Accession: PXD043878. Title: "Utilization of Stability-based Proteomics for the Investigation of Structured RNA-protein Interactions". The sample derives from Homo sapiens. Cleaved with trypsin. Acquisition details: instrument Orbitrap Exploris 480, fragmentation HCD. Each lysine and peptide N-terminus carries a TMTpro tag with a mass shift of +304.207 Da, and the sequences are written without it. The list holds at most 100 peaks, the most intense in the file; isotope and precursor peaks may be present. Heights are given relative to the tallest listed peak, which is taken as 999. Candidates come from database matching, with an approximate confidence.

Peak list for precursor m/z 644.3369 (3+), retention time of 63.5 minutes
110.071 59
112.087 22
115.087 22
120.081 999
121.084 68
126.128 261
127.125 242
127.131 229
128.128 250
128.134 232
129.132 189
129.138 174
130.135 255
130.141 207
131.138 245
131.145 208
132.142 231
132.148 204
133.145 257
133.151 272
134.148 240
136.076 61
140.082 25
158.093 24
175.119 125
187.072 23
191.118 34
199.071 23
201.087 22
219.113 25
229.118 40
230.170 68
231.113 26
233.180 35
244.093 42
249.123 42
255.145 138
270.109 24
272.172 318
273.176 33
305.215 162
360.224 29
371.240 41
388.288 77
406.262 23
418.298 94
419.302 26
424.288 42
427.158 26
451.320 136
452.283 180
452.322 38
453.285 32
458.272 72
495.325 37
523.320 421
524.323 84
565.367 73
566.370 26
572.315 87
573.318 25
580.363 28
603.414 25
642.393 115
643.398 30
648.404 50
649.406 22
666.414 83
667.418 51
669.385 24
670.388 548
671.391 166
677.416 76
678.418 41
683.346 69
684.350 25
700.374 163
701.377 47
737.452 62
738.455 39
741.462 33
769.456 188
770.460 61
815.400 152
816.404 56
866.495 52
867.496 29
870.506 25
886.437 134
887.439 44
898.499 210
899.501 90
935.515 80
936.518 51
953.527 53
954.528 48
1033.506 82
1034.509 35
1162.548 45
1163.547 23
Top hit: FAFVEFADQNSVPR
Reliability: 99%
Alternatives: n/a
Mods: only the fixed ones
Calculated monoisotopic mass: 1929.9910 Da
Precursor mass error: -1.1 ppm
Explained intensity: 84%
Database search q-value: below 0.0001
Source protein: Splicing regulatory glutamine/lysine-rich protein 1 (SREK1, Q8WXA9)
Taxon: Homo sapiens
Observed mass: 1929.989 Da
Peak annotations: 175.119 (y1); 272.172 (y2); 371.240 (y3); 458.272 (y4); 572.315 (y5); 700.374 (y6); 815.400 (y7); 886.437 (y8); 1033.506 (y9); 1162.548 (y10); 452.283 (b1); 523.320 (b2); 670.388 (b3); 769.456 (b4); 898.499 (b5); 158.093 (y1-NH3); 255.145 (y2-NH3); 683.346 (y6-NH3); 424.288 (a1); 495.325 (a2); 642.393 (a3); 741.462 (a4); 870.506 (a5); 187.072 (int(AD)); 191.118 (int(AF-CO)); 219.113 (int(AF)); 229.118 (int(VE)); 244.093 (int(DQ)); 112.087 (Imm-R-NH3); 120.081 (Imm-F); 305.215 (whole tag); 126.128 (tag reporter); 127.125 (tag reporter); 127.131 (tag reporter); 128.128 (tag reporter); 128.134 (tag reporter); 129.132 (tag reporter); 129.138 (tag reporter); 130.135 (tag reporter); 130.141 (tag reporter); 131.138 (tag reporter); 131.145 (tag reporter); 132.142 (tag reporter); 132.148 (tag reporter); 133.145 (tag reporter); 133.151 (tag reporter); 134.148 (tag reporter); 121.084 (Imm-F+i); 273.176 (y2+i); 453.285 (b1+i); 524.323 (b2+i); 573.318 (y5+i); 643.398 (a3+i); 671.391 (b3+i); 684.350 (y6-NH3+i); 701.377 (y6+i); 770.460 (b4+i); 816.404 (y7+i); 887.439 (y8+i); 899.501 (b5+i); 1034.509 (y9+i); 1163.547 (y10+i)